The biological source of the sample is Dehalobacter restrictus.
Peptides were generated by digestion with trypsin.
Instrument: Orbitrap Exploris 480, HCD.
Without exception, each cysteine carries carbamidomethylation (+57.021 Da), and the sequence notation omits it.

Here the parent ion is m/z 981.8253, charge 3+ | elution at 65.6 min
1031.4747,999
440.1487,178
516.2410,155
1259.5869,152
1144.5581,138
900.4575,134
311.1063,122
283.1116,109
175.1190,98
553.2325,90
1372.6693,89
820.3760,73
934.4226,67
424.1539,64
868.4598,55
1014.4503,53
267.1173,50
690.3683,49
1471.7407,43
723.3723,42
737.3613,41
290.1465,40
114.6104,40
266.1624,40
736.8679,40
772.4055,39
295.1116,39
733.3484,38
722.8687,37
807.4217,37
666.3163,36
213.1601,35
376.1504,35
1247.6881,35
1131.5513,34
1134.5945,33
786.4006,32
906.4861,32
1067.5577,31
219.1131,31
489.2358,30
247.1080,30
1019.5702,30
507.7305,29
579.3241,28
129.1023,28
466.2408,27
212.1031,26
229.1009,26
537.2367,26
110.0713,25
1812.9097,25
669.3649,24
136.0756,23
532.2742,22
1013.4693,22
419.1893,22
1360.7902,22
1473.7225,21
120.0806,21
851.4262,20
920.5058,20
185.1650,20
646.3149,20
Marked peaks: y9 = 1031.4747 | b3 = 440.1487 | y9^2 = 516.2410 | y11 = 1259.5869 | y10 = 1144.5581 | b15^2 = 900.4575 | b2 = 311.1063 | a2 = 283.1116 | y1 = 175.1190 | b4 = 553.2325 | y12 = 1372.6693 | y7 = 820.3760 | y8 = 934.4226 | y9-17 = 1014.4503 | y13 = 1471.7407 | b6 = 737.3613 | y2 = 290.1465 | internal HK = 266.1624 | b12^2 = 736.8679 | y6 = 733.3484 | b5 = 666.3163 | internal IV = 213.1601 | b3-64 = 376.1504 | b9 = 1131.5513 | b13^2 = 786.4006 | b9-64 = 1067.5577 | b4-64 = 489.2358 | b2-64 = 247.1080 | y9-17^2 = 507.7305 | internal AEHK = 466.2408 | internal PN = 212.1031 | internal PM = 229.1009 | imm. H = 110.0713 | y16 = 1812.9097 | internal PMIVLD = 669.3649 | imm. Y = 136.0756 | y4 = 532.2742 | y9-18 = 1013.4693 | y3 = 419.1893 | internal IV-28 = 185.1650 | y5 = 646.3149
Top hit: M(+15.99)YELLAEHKPMIVLDIPNSSNLEDR
Est. probability: 0.99
PTMs: oxidation on M1
Chemical formula: C128H207N33O42S2
Precursor error: +0.8 ppm
Bonds covered: 19 of 24
Species: Dehalobacter restrictus
Precursor neutral mass: 2942.454 Da
Order taken from the database: M1-Y2, E7-K9, P10-I12